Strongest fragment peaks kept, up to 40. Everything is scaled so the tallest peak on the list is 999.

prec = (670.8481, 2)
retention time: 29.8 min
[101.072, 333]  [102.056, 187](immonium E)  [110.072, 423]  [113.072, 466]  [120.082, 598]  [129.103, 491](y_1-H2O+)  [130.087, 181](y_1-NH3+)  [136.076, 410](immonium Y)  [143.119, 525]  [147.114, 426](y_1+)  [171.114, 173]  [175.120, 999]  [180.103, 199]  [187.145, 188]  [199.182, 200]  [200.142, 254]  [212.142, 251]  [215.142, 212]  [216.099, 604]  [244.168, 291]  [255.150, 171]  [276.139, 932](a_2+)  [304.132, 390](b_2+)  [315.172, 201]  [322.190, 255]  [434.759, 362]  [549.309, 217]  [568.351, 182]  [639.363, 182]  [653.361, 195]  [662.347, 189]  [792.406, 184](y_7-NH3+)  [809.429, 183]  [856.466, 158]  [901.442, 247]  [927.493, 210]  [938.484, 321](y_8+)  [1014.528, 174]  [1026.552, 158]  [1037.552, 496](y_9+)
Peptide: [Carbamidomethyl]-M[Oxidation]VVESAYEVIK
ID confidence: very low, 30%
Precursor neutral mass: 1339.682 Da

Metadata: Organism: Homo sapiens. Protease: trypsin. Note that the data were acquired on Q Exactive HF with HCD fragmentation.